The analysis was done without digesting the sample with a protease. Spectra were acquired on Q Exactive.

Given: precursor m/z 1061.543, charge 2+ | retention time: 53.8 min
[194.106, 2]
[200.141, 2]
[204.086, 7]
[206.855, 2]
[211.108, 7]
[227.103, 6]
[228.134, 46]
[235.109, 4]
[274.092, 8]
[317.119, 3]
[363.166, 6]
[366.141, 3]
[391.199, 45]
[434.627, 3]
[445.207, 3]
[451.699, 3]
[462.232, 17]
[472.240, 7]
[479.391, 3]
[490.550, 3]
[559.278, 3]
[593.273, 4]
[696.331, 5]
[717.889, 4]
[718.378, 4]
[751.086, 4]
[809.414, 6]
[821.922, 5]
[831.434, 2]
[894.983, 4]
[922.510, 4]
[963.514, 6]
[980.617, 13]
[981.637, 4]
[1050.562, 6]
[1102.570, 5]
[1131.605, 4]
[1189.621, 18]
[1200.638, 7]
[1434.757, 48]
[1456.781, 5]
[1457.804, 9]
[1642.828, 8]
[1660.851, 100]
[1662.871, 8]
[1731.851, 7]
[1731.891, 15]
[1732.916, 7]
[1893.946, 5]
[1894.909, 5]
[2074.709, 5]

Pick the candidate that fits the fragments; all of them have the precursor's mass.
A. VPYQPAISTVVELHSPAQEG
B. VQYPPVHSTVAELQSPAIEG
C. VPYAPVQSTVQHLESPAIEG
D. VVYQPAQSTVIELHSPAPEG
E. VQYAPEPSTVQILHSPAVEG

VQYAPEPSTVQILHSPAVEG (E). b and y ions matched: 0 for A, 3 for B, 0 for C, 0 for D and 11 for E.

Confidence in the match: 99%
Ion assignments:
m/z 472.24: y5
m/z 696.33: y7
m/z 809.41: y8
m/z 1050.56: y10
m/z 1434.76: y14
m/z 717.89: y14^2
m/z 1660.85: y16
m/z 1731.89: y17
m/z 228.13: b2
m/z 391.20: b3
m/z 462.23: b4
m/z 1131.61: y11-H2O
m/z 1642.83: y16-H2O
m/z 821.92: y16-H2O^2
m/z 211.11: b2-NH3
m/z 445.21: b4-NH3
m/z 200.14: a2
m/z 227.10: int PE
m/z 235.11: int YA
m/z 363.17: int QYA